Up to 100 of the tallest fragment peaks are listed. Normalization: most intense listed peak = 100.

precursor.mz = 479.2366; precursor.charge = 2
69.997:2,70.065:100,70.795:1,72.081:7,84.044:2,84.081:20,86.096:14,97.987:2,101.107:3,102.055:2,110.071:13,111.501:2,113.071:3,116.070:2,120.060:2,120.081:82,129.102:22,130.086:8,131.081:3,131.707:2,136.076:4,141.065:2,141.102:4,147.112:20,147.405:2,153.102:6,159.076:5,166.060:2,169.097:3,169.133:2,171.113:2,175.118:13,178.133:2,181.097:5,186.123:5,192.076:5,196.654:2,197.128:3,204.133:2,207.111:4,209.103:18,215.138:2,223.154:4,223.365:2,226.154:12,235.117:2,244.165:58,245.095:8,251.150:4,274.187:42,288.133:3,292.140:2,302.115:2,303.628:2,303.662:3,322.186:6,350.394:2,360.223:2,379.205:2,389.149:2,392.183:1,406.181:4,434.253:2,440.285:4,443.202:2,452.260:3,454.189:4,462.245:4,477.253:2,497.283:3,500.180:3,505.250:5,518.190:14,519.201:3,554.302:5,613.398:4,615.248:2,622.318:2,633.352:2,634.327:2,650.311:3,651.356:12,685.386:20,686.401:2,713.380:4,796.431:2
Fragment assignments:
147.112 → y1
244.165 → y2
440.285 → y4
713.380 → y7
245.095 → b2
302.115 → b3
389.149 → b4
518.190 → b5
615.248 → b6
129.102 → y1-18
130.086 → y1-17
226.154 → y2-18
181.097 → b2-64
454.189 → b5-64
500.180 → b5-18
650.311 → b7-64
70.065 → P immonium
72.081 → V immonium
84.044 → E-18 immonium
84.081 → K-17 immonium
101.107 → K immonium
102.055 → E immonium
Leading candidate: PM[Oxidation]GSEPVPK
Assignment confidence: 99%
PTMs: oxidation on M2
Formula: C41H68N10O14S
Theoretical neutral mass: 956.4637 Da
Precursor mass error: -5.3 ppm
Bond coverage: 7 of 8
Protein's organism: Homo sapiens
Measured neutral mass: 956.459 Da

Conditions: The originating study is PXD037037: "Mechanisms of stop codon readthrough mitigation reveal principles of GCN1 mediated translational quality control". The study covers Caenorhabditis elegans and Homo sapiens. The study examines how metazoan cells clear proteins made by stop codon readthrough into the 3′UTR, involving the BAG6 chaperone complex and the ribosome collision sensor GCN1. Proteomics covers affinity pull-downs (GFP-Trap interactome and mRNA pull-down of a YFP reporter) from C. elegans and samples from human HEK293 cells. Protease for the digest: trypsin. Acquisition details: instrument Q Exactive HF, fragmentation HCD.